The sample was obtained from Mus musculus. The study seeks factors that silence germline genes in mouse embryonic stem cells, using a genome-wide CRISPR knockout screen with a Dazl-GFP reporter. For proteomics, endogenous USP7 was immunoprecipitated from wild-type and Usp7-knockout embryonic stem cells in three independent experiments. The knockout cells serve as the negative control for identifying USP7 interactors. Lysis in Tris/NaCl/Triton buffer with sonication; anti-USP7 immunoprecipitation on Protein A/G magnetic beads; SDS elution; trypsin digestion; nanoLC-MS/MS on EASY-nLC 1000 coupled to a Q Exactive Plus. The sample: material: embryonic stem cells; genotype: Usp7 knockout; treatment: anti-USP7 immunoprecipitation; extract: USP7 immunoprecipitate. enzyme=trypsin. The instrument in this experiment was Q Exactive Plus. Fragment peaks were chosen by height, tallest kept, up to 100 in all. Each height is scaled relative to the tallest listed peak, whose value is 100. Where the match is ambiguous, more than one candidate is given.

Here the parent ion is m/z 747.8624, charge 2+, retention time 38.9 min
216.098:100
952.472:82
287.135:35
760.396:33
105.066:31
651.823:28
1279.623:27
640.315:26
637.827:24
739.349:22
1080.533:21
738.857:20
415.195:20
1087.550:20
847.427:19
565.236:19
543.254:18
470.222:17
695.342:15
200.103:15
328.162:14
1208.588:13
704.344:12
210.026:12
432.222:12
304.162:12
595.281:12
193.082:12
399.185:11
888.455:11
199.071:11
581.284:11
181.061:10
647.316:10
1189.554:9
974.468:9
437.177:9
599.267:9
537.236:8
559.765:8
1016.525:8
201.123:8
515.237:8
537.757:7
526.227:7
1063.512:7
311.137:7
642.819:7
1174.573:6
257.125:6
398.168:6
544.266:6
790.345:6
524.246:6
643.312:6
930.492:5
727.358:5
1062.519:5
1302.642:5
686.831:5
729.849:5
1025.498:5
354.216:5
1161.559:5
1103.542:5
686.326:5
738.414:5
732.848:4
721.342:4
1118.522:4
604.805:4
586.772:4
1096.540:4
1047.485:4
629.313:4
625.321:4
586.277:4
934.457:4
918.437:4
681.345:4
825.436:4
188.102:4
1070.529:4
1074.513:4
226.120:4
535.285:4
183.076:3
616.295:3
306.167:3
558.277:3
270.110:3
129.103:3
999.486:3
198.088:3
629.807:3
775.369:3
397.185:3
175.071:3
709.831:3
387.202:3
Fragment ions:
216.098 b2
952.472 y9
287.135 b3
651.823 b12^2
1279.623 y12
739.349 parent-NH3^2
1080.533 y10
738.857 parent-H2O^2
415.195 b4
543.254 b5
695.342 b13^2
200.103 int(QA)
328.162 int(QAQ)
1208.588 y11
704.344 y13^2
595.281 b11^2
193.082 y2
199.071 b2-NH3
647.316 int(PQKE[Cation:Na]AA)
1189.554 b11
599.267 y6
559.765 b10^2
201.123 int(LS)
515.237 b9-H2O^2
526.227 b5-NH3
1063.512 y10-NH3
642.819 b12-H2O^2
257.125 int(QQ)
398.168 b4-NH3
524.246 b9^2
643.312 b12-NH3^2
727.358 y7
1062.519 y10-H2O
1302.642 b12
686.831 b13-NH3^2
354.216 int(PQK)
1161.559 a11
1118.522 b10
604.805 y11^2
586.772 b11-NH3^2
1047.485 b9
586.277 b11-H2O^2
934.457 y9-H2O
188.102 a2
226.120 int(QP)
306.167 y3
270.110 b3-NH3
198.088 b2-H2O
397.185 b4-H2O
175.071 y2-H2O
387.202 a4
Match: SQAQQPQKEAALSS plus a sodium ion in place of a proton (+21.982 Da), site not determined
Probability correct: 90%
Alternatives: none close
From protein: Protein LSM12 (Lsm12, Q9D0R8)
Position in protein: 182-195
Protein's organism: Mus musculus